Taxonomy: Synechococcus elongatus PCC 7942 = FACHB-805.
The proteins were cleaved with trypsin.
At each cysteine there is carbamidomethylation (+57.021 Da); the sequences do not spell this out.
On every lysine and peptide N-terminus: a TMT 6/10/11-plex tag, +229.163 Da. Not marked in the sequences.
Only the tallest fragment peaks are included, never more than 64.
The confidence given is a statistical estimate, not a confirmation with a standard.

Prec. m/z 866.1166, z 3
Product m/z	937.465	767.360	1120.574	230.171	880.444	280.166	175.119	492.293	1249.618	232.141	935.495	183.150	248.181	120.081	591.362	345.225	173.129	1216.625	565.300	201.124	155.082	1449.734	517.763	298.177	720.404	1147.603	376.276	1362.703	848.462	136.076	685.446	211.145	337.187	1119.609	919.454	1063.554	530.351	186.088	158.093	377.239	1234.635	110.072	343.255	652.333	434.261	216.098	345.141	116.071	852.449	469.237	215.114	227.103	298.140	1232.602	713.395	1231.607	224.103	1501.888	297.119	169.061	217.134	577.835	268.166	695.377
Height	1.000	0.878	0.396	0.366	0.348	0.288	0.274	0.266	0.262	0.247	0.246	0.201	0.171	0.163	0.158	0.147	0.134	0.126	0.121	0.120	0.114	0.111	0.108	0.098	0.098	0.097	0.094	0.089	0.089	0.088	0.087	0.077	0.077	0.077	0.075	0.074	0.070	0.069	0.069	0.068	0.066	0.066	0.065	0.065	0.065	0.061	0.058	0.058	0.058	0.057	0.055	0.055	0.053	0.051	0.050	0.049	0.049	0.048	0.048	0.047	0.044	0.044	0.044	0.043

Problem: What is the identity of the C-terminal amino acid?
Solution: That is arginine (R).

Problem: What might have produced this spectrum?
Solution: FGMSDLGPLSLEGQSQEVFLGR
Confidence: confident, 99%
Competing matches: n/a

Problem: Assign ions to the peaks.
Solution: 937.465: b7 | 767.360: b5 | 1120.574: y10 | 230.171: whole tag | 880.444: b6 | 280.166: internal-PLS-H2O | 175.119: y1 | 492.293: y4 | 1249.618: y11 | 232.141: y2 | 935.495: y8 | 183.150: internal-PL-CO | 120.081: Imm-F | 591.362: y5 | 345.225: y3 | 173.129: internal-LS-CO | 1216.625: b10-H2O | 565.300: b3 | 201.124: internal-LS | 155.082: internal-GP | 1449.734: y13 | 298.177: internal-PLS | 720.404: y6 | 1147.603: b9 | 1362.703: y12 | 848.462: y7 | 211.145: internal-PL | 1119.609: a9 | 919.454: b7-H2O | 1063.554: y9 | 186.088: internal-GQ | 158.093: y1-NH3 | 377.239: b1 | 1234.635: b10 | 652.333: b4 | 434.261: b2 | 216.098: internal-QS | 345.141: internal-SQE | 852.449: a6 | 215.114: y2-NH3 | 1232.602: y11-NH3 | 1231.607: y11-H2O | 268.166: internal-LGP

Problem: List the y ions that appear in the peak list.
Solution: y1, y2, y3, y4, y5, y6, y7, y8, y9, y10, y11, y12 and y13.

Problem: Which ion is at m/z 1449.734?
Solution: At m/z 1449.734: y13, corresponding to the last 13 residues (SLEGQSQEVFLGR), charge 1+.